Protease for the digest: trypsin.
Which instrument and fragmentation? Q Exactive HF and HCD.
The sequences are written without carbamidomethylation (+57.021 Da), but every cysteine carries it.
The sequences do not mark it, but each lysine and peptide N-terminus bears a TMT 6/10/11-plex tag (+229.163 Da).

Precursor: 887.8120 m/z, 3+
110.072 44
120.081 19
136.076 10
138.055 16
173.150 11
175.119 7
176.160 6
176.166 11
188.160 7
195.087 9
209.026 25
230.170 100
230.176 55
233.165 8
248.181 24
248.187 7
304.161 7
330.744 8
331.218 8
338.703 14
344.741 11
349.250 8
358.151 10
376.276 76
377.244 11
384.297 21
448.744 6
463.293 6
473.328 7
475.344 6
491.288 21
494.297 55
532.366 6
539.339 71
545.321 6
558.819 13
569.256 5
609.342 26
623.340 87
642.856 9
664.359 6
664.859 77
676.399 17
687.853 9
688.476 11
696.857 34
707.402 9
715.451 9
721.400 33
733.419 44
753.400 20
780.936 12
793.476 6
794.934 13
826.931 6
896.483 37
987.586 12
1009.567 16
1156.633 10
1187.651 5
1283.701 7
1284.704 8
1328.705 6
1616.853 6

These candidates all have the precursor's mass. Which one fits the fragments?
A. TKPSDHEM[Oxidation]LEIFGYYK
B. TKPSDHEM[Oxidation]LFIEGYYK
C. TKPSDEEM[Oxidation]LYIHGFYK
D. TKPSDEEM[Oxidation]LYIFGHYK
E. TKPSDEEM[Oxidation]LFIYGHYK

TKPSDEEM[Oxidation]LFIYGHYK, labeled E. In terms of matched b and y ions, the counts are 7 for A, 7 for B, 12 for C, 15 for D and 19 for E.

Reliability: confident, 99%
Peak identities: 376.276 -> y1 | 539.339 -> y2 | 676.399 -> y3 | 338.703 -> y3 2+ | 733.419 -> y4 | 896.483 -> y5 | 448.744 -> y5 2+ | 1009.567 -> y6 | 1156.633 -> y7 | 331.218 -> b1 | 688.476 -> b2 | 344.741 -> b2 2+ | 987.586 -> b5 | 494.297 -> b5 2+ | 558.819 -> b6 2+ | 623.340 -> b7 2+ | 696.857 -> b8 2+ | 753.400 -> b9 2+ | 826.931 -> b10 2+ | 1328.705 -> b8-CH4SO | 687.853 -> b8-H2O 2+ | 195.087 -> internal GH | 358.151 -> internal YGH | 110.072 -> H immonium | 120.081 -> F immonium | 136.076 -> Y immonium | 230.170 -> cleaved tag